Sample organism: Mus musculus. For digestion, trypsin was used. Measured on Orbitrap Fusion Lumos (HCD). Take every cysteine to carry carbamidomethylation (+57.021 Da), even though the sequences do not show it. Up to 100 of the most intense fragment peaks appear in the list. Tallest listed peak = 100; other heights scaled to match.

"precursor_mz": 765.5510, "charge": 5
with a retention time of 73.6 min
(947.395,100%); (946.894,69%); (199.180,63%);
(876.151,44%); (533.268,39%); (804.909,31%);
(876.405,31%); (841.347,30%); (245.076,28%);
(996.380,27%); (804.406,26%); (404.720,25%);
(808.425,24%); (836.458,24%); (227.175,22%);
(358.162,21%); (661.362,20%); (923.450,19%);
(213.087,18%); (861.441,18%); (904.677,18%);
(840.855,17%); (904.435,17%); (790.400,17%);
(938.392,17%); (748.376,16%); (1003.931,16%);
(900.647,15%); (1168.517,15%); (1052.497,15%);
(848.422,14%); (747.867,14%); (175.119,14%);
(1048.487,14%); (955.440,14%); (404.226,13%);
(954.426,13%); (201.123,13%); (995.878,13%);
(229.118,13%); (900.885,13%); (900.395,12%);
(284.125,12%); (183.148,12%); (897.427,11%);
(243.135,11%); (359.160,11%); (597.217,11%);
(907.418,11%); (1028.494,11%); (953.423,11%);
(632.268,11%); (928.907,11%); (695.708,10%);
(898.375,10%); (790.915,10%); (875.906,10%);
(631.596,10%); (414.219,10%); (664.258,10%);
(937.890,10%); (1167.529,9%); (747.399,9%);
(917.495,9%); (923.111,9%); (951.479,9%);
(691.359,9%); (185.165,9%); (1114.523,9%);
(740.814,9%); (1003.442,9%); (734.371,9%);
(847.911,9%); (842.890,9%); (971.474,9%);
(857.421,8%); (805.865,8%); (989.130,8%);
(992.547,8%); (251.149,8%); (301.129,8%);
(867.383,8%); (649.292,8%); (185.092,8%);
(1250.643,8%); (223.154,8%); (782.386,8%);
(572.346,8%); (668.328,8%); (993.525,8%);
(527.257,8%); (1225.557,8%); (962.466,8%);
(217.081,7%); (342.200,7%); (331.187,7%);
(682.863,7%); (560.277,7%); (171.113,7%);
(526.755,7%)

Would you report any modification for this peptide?
Yes. To report: phosphorylation on S20.

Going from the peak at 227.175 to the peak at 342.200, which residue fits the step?
Between the peaks lies a gap of 115.025, matching aspartate (D), for which the residue mass is 115.027.

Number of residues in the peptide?
A total of 31 residues.

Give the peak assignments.
y1 +R 175.12 | y3 +QT 404.23 | y4 +E 533.27 | y5 +K 661.36 | y5²⁺ 331.19 | y6 +F 808.43 | y6²⁺ 404.72 | y7 +D 923.45 | y8 +E 1052.50 | y8²⁺ 526.76 | y9 +D 1167.53 | y16²⁺ 995.88 | y16³⁺ 664.26 | b2 +IL 227.18 | b3 +D 342.20 | b15²⁺ 917.50 | y12-H3PO4²⁺ 740.81 | y14-H3PO4²⁺ 840.86 | y15-H3PO4²⁺ 898.38 | y16-H3PO4²⁺ 946.89 | y17-H3PO4²⁺ 1003.44 | b9-H2O 1048.49 | a2 199.18 | int(PDA) 284.13 | int(LDE) 358.16 | y8²⁺+i 527.26 | y16-H3PO4²⁺+i 947.40 | y16²⁺+i 996.38

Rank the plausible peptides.
ILDEIEEHSIKIYHLPDAES[Phospho]DEDEDFKEQTR 0.99

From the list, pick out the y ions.
y1, y3, y4, y5, y6, y7, y8, y9 and y16.